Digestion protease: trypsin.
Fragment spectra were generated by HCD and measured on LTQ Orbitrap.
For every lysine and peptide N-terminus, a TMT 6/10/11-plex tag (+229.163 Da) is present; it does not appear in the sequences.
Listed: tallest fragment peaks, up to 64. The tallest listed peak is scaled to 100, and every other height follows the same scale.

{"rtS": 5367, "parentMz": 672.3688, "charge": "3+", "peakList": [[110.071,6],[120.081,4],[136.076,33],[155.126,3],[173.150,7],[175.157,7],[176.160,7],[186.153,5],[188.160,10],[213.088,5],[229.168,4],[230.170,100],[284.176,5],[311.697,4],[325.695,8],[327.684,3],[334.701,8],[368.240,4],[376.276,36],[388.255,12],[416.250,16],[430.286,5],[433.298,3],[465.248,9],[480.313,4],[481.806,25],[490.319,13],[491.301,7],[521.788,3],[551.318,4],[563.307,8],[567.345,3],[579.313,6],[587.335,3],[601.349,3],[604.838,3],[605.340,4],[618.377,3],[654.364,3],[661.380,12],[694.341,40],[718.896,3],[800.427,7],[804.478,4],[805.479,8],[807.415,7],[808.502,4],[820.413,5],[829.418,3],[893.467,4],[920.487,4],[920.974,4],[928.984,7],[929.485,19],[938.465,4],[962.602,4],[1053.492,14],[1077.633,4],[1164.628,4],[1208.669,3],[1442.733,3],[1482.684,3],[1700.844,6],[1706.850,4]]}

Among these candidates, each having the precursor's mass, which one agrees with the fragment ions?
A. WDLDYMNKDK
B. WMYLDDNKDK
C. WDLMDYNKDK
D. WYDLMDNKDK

Select D (WYDLMDNKDK).

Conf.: 0.99
Explained peaks: 136.076 is Imm-Y, 230.170 is intact tag, 376.276 is y1, 388.255 is a1, 416.250 is b1, 481.806 is y4²⁺, 491.301 is y2, 551.318 is a2, 579.313 is b2, 587.335 is int. DNK, 604.838 is y6²⁺, 605.340 is y6²⁺+i, 661.380 is y7²⁺, 694.341 is b3, 718.896 is y8²⁺, 800.427 is y9²⁺, 820.413 is b9²⁺, 938.465 is b5, 962.602 is y4, 1053.492 is b6, 1077.633 is y5, 1208.669 is y6